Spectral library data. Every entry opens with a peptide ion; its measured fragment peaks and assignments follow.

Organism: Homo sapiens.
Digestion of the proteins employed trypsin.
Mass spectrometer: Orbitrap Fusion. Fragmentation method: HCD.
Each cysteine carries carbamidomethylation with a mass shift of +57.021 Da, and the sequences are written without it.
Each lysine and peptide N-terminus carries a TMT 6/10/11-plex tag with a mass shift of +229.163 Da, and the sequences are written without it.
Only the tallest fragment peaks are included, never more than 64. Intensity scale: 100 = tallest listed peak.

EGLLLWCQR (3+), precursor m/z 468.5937
529.317,100 b3
649.286,57 y4
642.401,51 b4
159.092,48 W immonium
501.323,46 a3
416.233,44 b2
463.207,40 y3
762.370,19 y5
175.119,16 y1
614.406,12 a4
170.060,9
446.181,8 y3-NH3
303.178,8 y2
286.150,8 y2-NH3
359.213,8 b1
141.102,7
755.484,6 b5
132.080,6
316.633,6 y4-NH3^2
178.064,6
226.270,6
230.170,5 cleaved tag
528.322,5
289.096,5 int CQ
187.087,4
632.261,4 y4-NH3
241.082,4
158.092,4 y1-NH3
429.153,4
347.116,4 int WC
615.233,4
183.113,4
133.043,3 C(cam) immonium
269.125,3
558.276,3
258.108,3
268.141,3
388.239,3 a2
727.490,2 a5
272.176,2 int LW-CO
641.408,2
211.108,2
331.219,2 a1
199.180,2
415.232,2
204.114,2
300.170,2 int LW
272.070,2
339.166,2
319.121,2 int WC-CO
428.168,2
247.090,2
745.341,1 y5-NH3
518.214,1
412.133,1
330.092,1
302.098,1
394.117,1
500.319,1
240.099,1
384.165,1
228.112,1
277.129,1
598.211,1
Confidence in the match: almost certain, 99%